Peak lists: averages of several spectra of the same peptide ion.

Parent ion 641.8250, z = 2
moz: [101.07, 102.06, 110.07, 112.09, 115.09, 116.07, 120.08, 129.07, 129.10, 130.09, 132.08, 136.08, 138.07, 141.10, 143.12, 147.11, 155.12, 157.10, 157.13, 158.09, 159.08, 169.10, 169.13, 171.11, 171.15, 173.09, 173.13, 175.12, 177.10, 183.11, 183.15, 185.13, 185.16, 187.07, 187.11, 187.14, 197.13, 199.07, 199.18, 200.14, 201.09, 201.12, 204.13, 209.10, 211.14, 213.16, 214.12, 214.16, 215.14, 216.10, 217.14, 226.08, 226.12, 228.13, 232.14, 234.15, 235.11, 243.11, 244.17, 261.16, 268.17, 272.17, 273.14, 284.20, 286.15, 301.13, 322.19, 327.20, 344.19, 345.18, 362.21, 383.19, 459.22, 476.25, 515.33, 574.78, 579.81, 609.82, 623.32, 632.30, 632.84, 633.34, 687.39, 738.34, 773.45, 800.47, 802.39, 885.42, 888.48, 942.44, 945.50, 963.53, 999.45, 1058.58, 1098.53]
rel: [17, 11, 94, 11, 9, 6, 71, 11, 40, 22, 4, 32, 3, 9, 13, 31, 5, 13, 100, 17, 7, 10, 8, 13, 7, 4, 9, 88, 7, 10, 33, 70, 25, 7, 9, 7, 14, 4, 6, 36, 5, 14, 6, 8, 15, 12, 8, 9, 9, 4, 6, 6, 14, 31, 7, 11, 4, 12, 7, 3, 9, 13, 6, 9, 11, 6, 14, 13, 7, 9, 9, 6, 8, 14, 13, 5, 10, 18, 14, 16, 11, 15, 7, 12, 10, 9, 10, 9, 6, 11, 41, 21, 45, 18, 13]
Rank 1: ALVGGFDFNQSK
Est. probability: 0.99
Alternatives: none in contention
Mods: none; Molecular formula: C58H87N15O18; Calculated mass: 1281.6354 Da; Bonds covered: 10 of 11; From protein: Penicillin-binding protein 1A (mrcA, P02918); Residues whose order the peaks leave open: A1-L2
Peak annotations: 157.13 a2; 120.08 imm. F; 185.13 b2; 999.45 y9; 129.10 y1-H2O; 147.11 y1; 130.09 y1-NH3; 101.07 imm. Q; 476.25 y4; 623.32 y5; 1098.53 y10; 327.20 internal LVGG; 738.34 y6; 942.44 y8; 234.15 y2; 284.20 b3; 362.21 y3; 885.42 y7; 345.18 y3-NH3; 214.12 internal VGG; 459.22 y4-NH3; 344.19 y3-H2O

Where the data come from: Sample from Escherichia coli. The technique used to fragment the peptides was HCD.